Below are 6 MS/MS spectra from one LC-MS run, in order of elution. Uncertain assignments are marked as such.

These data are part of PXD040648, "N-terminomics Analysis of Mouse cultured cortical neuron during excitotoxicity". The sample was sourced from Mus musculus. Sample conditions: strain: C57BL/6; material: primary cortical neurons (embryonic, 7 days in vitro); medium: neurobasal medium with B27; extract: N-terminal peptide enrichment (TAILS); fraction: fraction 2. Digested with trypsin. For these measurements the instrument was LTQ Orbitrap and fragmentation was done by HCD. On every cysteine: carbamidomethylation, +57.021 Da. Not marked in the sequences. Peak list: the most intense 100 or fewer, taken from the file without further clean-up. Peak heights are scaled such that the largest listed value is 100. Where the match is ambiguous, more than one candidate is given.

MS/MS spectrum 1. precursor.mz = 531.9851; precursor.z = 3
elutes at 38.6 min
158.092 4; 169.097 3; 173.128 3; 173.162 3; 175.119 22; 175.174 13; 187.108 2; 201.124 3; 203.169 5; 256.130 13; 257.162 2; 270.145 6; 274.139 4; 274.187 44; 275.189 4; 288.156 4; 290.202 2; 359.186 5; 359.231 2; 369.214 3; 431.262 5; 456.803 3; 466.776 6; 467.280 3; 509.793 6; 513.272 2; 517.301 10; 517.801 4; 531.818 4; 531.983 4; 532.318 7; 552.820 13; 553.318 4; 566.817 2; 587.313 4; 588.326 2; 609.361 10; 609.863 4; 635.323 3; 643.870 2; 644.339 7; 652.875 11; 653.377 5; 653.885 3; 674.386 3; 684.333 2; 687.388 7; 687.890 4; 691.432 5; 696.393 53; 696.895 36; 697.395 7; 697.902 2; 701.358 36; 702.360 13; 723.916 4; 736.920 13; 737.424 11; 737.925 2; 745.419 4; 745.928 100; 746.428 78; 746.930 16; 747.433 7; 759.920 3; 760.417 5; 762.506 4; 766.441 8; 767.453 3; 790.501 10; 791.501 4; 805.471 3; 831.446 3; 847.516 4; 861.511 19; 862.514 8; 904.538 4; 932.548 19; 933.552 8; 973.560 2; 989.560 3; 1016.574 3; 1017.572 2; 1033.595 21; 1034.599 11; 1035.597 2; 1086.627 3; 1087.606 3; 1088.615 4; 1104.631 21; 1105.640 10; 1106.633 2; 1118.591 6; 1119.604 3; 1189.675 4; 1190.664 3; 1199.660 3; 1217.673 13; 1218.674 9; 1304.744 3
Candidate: [+32.0564]-AVSSLATAK[+32.0564]GGPSEVR
Est. probability: 0.90
Not ruled out: none
Mods: a deuterated dimethyl label on the N-terminus and a deuterated dimethyl label on K9 | Error: -0.2 ppm | Bond coverage: 13 of 15
Annotated peaks:
y1-NH3 158.092
int(VS-H2O) 169.097
int(SL-CO) 173.128
y1 175.119
a2 175.174
int(VS) 187.108
int(SL) 201.124
b2 203.169
int(VSS-H2O) 256.130
y2-NH3 257.162
int(SSL-H2O) 270.145
int(VSS) 274.139
y2 274.187
y2 13C 275.189
int(SSL) 288.156
b3 290.202
y8++ 431.262
y9++ 466.776
y9++ 13C 467.280
y10++ 517.301
y10++ 13C 517.801
parent+++ 531.983
parent+++ 13C 532.318
y11++ 552.820
y11++ 13C 553.318
y5 587.313
y12++ 609.361
y12++ 13C 609.863
y13-H2O++ 643.870
y6 644.339
y13++ 652.875
y13++ 13C 653.377
y7-NH3 684.333
y14-H2O++ 687.388
y14-H2O++ 13C 687.890
y14++ 696.393
y14++ 13C 696.895
y14++ 13C2 697.395
y14++ 13C3 697.902
y7 701.358
y7 13C 702.360
y15-H2O++ 736.920
y15-H2O++ 13C 737.424
y15-H2O++ 13C2 737.925
y15++ 745.928
y15++ 13C 746.428
y15++ 13C2 746.930
y15++ 13C3 747.433
y8 861.511
y8 13C 862.514
y9 932.548
y9 13C 933.552
y10-NH3 1016.574
y10-NH3 13C 1017.572
y10 1033.595
y10 13C 1034.599
y10 13C2 1035.597
y11-H2O 1086.627
y11-NH3 1087.606
y11-NH3 13C 1088.615
y11 1104.631
y11 13C 1105.640
y11 13C2 1106.633
y13 1304.744

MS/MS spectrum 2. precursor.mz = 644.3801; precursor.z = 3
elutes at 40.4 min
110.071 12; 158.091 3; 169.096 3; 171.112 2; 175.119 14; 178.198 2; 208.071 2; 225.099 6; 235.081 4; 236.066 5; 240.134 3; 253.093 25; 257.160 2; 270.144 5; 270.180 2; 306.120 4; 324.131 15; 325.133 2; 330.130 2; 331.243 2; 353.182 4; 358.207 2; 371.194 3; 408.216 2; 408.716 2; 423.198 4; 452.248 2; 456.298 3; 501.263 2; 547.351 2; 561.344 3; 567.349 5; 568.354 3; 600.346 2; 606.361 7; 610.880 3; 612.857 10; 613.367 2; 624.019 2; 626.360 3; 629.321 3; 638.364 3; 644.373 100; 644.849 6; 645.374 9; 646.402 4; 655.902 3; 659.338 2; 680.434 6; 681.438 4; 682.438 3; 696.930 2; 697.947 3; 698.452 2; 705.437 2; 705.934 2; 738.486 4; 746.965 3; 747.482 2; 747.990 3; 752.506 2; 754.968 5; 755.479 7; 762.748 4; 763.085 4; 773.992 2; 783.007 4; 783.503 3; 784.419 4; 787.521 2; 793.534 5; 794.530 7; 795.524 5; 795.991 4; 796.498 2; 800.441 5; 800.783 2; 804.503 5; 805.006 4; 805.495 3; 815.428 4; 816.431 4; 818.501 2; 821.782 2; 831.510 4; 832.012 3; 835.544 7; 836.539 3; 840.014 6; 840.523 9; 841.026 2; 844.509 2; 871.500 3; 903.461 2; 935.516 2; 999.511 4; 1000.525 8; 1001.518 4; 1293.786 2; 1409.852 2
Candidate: DHAVVVGVYRPPPK[+28.0313]VK[+28.0313]N
Est. probability: 0.35
Not ruled out: none
Annotated peaks:
imm. H 110.071
a2 225.099
b2-H2O 235.081
b2 253.093
int(AVV) 270.180
b3-H2O 306.120
b3 324.131
b3 13C 325.133
b4 423.198
parent-H2O+++ 638.364
y11++ 655.902
y12-NH3++ 696.930
y12++ 705.437
y12++ 13C 705.934
y6 738.486
y13++ 754.968
y14-NH3++ 795.991
y14-NH3++ 13C 796.498
y14++ 804.503
y14++ 13C 805.006
y7-NH3 818.501
y15-NH3++ 831.510
y15-NH3++ 13C 832.012
y7 835.544
y15++ 840.014
y15++ 13C 840.523
y15++ 13C2 841.026
y11-NH3 1293.786
y12 1409.852

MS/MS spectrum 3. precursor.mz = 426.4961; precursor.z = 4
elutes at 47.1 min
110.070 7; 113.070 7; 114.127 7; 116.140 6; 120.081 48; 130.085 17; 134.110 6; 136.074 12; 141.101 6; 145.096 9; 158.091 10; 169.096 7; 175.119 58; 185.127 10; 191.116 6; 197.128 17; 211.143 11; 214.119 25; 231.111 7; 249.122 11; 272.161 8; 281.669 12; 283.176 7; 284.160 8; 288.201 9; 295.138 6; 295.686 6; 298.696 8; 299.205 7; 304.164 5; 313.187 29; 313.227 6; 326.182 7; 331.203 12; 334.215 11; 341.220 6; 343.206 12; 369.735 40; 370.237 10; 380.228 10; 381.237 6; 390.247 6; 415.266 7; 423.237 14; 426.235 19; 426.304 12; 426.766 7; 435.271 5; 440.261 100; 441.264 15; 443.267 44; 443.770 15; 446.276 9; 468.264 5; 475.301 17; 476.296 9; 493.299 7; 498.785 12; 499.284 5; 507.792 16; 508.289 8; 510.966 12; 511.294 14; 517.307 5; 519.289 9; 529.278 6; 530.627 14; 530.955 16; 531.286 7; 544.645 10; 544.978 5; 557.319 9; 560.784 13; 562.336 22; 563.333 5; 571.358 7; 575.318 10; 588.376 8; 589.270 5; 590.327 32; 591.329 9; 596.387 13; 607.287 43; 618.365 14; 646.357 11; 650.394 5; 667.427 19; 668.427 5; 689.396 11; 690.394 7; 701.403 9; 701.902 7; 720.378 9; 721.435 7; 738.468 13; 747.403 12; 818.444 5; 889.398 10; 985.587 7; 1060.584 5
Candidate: ATGK[+28.0313]GFVEFAAK[+28.0313]PPAR
Est. probability: 0.55
Not ruled out: none
Annotated peaks:
imm. F 120.081
int(PA-CO) 141.101
a2 145.096
y1-NH3 158.091
int(PA) 169.096
y1 175.119
y5++ 298.696
int(GFV) 304.164
y3-NH3 326.182
y6++ 334.215
y3 343.206
y7++ 369.735
y7++ 13C 370.237
a5 415.266
y4-NH3 423.237
y4 440.261
y4 13C 441.264
b5 443.267
int(FAAK[+28.0313]) 446.276
y9-H2O++ 498.785
y9-H2O++ 13C 499.284
y9++ 507.792
y9++ 13C 508.289
y14+++ 510.966
y15+++ 544.645
y15+++ 13C 544.978
y10++ 557.319
a6 562.336
b6 590.327
b6 13C 591.329
y5 596.387
y6-NH3 650.394
y6 667.427
y6 13C 668.427
b7 689.396
b7 13C 690.394
y7-NH3 721.435
y7 738.468
b8 818.444

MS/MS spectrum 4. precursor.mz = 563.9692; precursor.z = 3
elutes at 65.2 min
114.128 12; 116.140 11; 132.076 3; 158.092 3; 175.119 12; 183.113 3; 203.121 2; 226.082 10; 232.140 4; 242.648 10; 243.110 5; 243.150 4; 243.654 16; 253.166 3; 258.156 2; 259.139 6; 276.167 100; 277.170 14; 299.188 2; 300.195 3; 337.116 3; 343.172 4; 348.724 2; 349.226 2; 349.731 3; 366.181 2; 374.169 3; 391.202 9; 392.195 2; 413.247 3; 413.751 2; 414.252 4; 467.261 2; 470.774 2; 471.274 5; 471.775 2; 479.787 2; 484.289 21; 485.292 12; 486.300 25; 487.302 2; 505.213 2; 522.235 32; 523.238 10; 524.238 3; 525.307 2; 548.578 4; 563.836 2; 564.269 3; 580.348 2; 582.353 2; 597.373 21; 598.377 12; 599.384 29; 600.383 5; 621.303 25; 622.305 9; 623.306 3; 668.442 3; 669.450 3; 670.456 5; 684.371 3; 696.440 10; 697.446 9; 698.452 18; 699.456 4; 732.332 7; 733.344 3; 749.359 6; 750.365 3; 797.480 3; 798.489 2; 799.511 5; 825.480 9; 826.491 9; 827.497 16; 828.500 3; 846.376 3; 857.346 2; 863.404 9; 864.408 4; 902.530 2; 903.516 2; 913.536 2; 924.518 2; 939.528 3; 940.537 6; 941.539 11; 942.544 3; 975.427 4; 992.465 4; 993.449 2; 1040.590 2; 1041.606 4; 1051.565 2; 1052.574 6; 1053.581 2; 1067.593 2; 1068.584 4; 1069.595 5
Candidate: AARK[+28.0313]QLMNEVMNTR
Est. probability: 0.30
Not ruled out: none
Annotated peaks:
y1-NH3 158.092
y1 175.119
y2-H2O 258.156
y2-NH3 259.139
y2 276.167
y2 13C 277.170
b3 299.188
b6++ 348.724
y6-H2O++ 366.181
b7++ 414.252
b8++ 471.274
b8++ 13C 471.775
b6 696.440
y6-NH3 732.332
y6 749.359
y6 13C 750.365
b7 827.497
b7 13C 828.500
y7-NH3 846.376
y7 863.404
y7 13C 864.408
a8 913.536
b8-NH3 924.518
b8 941.539
b8 13C 942.544
b9-H2O 1052.574
b9-H2O 13C 1053.581

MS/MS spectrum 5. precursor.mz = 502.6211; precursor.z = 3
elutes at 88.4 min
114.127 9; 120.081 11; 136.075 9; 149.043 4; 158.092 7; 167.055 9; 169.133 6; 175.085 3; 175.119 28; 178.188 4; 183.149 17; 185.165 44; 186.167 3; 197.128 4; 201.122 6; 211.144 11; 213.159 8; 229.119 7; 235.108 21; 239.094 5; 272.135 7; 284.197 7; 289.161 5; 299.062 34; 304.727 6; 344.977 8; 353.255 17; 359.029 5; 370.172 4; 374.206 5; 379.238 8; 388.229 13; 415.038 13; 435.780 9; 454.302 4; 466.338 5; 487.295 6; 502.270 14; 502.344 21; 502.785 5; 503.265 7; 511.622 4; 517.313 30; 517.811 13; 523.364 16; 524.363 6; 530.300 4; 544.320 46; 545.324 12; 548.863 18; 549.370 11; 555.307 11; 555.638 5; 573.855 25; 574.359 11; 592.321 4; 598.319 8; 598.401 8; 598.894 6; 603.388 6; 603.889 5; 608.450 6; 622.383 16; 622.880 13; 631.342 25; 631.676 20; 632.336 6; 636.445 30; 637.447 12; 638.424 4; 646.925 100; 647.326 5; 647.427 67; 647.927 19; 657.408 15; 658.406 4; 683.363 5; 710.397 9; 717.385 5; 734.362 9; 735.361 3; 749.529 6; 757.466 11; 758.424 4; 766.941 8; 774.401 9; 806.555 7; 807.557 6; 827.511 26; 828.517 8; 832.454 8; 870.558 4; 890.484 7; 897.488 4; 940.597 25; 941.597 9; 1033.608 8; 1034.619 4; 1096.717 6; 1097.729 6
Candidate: DFPLYLGK[+28.0313]NVVGR
Est. probability: 0.90
Not ruled out: none
Mods: dimethylation on K8 | Error: +0.8 ppm | Bond coverage: 7 of 12
Annotated peaks:
imm. F 120.081
imm. Y 136.075
y1-NH3 158.092
y1 175.119
a2 235.108
int(PLY) 374.206
y7++ 379.238
y8++ 435.780
int(PLYL) 487.295
y9++ 517.313
y9++ 13C 517.811
y5 544.320
y5 13C 545.324
y10++ 573.855
y10++ 13C 574.359
y11++ 622.383
y11++ 13C 622.880
y7 757.466
y8 870.558
y9 1033.608
y9 13C 1034.619

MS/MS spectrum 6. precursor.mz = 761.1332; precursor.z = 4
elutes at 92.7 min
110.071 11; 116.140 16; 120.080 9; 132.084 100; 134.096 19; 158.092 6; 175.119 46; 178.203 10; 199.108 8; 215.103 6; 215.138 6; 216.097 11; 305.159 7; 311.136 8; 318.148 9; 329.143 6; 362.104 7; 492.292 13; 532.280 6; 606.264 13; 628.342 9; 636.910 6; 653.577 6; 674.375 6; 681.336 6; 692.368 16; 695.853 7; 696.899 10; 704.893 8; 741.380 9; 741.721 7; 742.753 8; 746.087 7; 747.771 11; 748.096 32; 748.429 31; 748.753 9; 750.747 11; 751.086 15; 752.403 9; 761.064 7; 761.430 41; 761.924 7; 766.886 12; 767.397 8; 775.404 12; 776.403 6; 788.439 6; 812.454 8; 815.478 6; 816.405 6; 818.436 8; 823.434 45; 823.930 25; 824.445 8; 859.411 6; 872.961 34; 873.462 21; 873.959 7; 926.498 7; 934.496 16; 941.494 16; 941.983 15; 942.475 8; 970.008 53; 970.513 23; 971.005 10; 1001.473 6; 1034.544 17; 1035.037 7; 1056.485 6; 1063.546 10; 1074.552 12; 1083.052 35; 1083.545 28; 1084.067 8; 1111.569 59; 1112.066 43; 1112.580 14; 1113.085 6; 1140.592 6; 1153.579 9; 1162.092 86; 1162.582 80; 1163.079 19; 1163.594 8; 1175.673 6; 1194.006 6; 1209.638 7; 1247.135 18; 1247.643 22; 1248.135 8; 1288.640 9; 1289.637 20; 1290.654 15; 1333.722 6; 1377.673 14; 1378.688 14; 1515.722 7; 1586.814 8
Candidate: [+28.0313]-MLEM[+15.9949]GITGPEGHVLSRPEELEAEAVFR
Est. probability: 0.80
Not ruled out: [+28.0313]-M[+15.9949]LEMGITGPEGHVLSRPEELEAEAVFR 0.10
Annotated peaks under the best match:
imm. H 110.071
imm. F 120.080
a1 132.084
y1-NH3 158.092
y1 175.119
int(IT) 215.138
y2-NH3 305.159
int(M[+15.9949]GI) 318.148
y4 492.292
y9++ 532.280
b5 606.264
y6-H2O 674.375
y6 692.368
y20+++ 741.380
y13++ 766.886
y14++ 823.434
y14++ 13C 823.930
b8-H2O 859.411
y15++ 872.961
y15++ 13C 873.462
y15++ 13C2 873.959
y8 934.496
y16++ 941.494
y17++ 970.008
y17++ 13C 970.513
y18++ 1034.544
y18++ 13C 1035.037
y9 1063.546
y19-NH3++ 1074.552
y19++ 1083.052
y19++ 13C 1083.545
y20++ 1111.569
y20++ 13C 1112.066
y21-NH3++ 1153.579
y21++ 1162.092
y22-H2O++ 1209.638
y23++ 1247.135
y23++ 13C 1247.643
y23++ 13C2 1248.135
y11 1289.637
y13-NH3 1515.722